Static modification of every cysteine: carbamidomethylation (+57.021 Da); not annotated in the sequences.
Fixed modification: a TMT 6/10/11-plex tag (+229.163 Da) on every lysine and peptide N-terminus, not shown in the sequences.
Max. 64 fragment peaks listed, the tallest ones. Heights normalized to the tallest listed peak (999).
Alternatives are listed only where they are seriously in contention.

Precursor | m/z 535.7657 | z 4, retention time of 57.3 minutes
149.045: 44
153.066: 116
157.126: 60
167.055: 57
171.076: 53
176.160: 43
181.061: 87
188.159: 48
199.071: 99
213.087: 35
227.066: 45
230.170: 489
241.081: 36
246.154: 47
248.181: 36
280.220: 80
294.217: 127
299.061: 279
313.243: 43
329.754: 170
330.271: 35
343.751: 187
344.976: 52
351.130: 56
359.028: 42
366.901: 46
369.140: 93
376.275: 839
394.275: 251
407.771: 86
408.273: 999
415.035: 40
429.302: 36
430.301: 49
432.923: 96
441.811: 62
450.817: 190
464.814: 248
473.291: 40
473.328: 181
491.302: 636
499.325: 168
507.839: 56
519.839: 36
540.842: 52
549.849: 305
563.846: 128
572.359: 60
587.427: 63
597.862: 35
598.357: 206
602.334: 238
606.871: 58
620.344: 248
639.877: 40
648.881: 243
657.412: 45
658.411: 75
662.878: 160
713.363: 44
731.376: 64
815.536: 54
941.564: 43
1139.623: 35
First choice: KVELS[Phospho]ES[Phospho]EEDK, probability 99%
Formula: C77[13C]12H151N16[15N]3O36P2; Mass error: -1.0 ppm; Share of listed intensity explained: 53%; Organism: Homo sapiens; Precursor neutral mass: 2139.034 Da
Matched peaks: b3^2+ 408.273, y1 376.275, y2 491.302, cleaved tag 230.170, y3 620.344, b4^2+ 464.814, y3-H2O 602.334, b2^2+ 343.751, b5-H3PO4^2+ 499.325, b6-H3PO4^2+ 563.846, b1^2+ 294.217, y4-H2O 731.376, b1 587.427, b3 815.536, y2^2+ 246.154, y2-H2O 473.291

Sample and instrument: Species of origin: Homo sapiens. Peptides were generated by digestion with trypsin. Data were collected on Q Exactive.